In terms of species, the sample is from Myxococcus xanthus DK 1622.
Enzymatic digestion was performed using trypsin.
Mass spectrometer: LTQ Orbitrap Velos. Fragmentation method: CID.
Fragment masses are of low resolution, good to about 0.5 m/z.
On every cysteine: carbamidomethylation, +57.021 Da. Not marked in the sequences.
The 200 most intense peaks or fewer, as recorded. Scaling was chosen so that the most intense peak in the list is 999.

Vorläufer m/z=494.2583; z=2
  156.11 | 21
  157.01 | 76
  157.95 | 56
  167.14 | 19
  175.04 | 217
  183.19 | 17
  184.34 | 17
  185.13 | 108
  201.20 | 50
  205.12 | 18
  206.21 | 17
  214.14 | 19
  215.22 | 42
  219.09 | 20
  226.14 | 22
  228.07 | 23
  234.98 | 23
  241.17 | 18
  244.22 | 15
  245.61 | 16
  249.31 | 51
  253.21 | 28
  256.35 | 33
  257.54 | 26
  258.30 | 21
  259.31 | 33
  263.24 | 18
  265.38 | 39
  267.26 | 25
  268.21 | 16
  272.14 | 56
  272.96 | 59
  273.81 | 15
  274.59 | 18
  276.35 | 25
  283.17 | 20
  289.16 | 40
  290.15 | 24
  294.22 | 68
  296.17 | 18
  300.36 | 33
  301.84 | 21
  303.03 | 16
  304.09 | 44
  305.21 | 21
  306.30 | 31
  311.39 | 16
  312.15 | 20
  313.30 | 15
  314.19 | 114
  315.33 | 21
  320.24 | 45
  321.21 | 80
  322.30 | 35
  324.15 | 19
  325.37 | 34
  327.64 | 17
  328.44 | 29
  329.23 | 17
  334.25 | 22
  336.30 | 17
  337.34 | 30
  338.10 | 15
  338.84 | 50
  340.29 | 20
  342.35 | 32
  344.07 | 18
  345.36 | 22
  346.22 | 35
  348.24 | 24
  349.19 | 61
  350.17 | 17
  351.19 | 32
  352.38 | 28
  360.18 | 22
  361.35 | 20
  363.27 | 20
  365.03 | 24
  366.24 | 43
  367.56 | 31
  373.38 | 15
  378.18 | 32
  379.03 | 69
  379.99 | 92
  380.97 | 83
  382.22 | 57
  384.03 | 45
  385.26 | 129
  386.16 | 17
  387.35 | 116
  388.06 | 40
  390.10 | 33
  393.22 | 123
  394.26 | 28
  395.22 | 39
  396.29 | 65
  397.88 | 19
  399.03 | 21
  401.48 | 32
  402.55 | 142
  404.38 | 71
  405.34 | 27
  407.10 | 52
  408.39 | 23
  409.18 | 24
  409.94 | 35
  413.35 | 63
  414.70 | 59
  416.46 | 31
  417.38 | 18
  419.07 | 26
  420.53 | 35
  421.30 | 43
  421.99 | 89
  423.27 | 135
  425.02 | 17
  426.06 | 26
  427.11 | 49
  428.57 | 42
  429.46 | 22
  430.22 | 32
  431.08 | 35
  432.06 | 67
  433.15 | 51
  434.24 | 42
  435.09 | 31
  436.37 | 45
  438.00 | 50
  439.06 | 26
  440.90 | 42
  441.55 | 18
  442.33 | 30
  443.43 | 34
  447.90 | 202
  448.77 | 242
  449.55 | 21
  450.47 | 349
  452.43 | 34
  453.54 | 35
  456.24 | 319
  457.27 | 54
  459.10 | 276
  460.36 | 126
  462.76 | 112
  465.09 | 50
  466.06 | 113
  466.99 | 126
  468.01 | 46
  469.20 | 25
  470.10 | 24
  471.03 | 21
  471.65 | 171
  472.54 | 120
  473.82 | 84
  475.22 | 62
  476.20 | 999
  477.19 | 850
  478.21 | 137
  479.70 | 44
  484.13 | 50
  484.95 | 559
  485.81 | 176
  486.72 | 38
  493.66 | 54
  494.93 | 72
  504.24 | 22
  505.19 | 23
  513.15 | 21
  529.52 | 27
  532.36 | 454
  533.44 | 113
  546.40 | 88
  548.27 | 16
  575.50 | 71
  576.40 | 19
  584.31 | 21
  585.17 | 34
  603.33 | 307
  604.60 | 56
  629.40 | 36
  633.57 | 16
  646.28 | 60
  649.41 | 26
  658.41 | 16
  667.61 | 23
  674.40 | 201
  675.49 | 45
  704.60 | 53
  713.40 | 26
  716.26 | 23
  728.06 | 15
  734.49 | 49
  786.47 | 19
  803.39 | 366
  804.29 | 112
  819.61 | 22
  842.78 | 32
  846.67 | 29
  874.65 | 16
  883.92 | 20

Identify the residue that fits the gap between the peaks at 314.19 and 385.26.
Between the peaks lies a gap of 71.07, matching alanine (A), for which the residue mass is 71.04.

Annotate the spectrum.
185.13 b2; 314.19 b3; 385.26 b4; 386.16 b4 iso1; 456.24 b5; 475.22 y4; 484.95 precursor-H2O²⁺; 532.36 y5; 533.44 y5 iso1; 584.31 b7; 603.33 y6; 674.40 y7; 675.49 y7 iso1; 803.39 y8; 804.29 y8 iso1

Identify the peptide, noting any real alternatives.
LAEAAGAQEK
Match confidence: confident

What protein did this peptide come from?
Inner membrane protein YqiK (MXAN_3571, Q1D6G2), residues 502 to 511.

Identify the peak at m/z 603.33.
m/z: 603.33 | Ion: y6 | Description: the last 6 residues (AGAQEK), charge 1+

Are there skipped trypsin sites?
Count: 0.

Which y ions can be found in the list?
y4, y5, y6, y7 and y8.